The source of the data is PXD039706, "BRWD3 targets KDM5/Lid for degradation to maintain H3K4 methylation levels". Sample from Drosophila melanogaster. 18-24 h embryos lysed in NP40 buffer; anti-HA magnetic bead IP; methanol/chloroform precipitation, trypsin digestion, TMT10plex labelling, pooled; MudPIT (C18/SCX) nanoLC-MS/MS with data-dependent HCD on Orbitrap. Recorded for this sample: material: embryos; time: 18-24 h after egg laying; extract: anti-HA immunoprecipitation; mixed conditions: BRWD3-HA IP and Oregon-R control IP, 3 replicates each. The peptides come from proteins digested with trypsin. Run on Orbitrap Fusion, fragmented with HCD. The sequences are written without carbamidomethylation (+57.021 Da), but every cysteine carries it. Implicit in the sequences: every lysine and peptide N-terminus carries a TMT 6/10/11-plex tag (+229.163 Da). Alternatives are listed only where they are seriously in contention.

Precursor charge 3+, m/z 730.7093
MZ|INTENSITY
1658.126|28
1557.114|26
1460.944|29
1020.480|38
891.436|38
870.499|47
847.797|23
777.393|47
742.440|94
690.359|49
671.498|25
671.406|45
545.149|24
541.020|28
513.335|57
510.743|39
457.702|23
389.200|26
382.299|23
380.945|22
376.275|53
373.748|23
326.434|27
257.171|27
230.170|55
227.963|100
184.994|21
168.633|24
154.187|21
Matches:
- ATSSNSNESNVQASAHK (confident)
Modifications: only the fixed ones
Bond coverage: 9 of 16
From protein: Cell division cycle protein 20 homolog (fzy, Q6NR32)
Residues: 120-136
Protein's organism: Drosophila melanogaster
Residues the ladder does not order: A1-N5, S9-V11, S14-A15
Marked peaks:
cleaved tag	230.170
y2^2+	257.171
y1	376.275
y2	513.335
y4	671.406
b5	690.359
y5	742.440
b6	777.393
y6	870.499
b7	891.436
b8	1020.480